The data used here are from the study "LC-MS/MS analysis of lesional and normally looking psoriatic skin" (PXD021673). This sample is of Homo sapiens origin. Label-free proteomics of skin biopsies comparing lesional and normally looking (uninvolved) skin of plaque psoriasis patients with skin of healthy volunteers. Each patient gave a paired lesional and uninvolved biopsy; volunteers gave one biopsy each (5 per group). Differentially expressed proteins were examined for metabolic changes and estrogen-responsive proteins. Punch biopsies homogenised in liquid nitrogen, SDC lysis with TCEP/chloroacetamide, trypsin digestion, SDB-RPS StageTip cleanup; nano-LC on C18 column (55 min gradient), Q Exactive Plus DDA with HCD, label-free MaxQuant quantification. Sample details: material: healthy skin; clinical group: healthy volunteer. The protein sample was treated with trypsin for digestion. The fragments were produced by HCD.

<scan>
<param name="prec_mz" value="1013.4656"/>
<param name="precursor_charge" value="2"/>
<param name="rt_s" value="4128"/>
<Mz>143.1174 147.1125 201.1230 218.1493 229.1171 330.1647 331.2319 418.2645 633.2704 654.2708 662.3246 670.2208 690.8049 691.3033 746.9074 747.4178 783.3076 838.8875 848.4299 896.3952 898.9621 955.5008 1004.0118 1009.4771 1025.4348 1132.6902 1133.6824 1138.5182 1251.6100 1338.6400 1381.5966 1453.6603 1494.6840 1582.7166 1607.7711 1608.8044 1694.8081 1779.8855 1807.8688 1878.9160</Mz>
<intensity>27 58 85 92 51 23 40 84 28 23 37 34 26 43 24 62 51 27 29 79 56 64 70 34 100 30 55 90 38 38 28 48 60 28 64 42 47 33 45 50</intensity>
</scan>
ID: GLGTDEDSLIEIIC(gsh)SR, fairly high
Mods: glutathionylation on C14; Explained intensity: 27%; Bond coverage: 9 of 15; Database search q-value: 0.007; Order not fixed by the main ion series: G1-D5, C14-R16
Fragment annotation:
143.1174,a2+
670.2208,y3+
783.3076,y4+
896.3952,y5+
1025.4348,y6+
1138.5182,y7+
1251.6100,y8+
1338.6400,y9+
1453.6603,y10+
1582.7166,y11+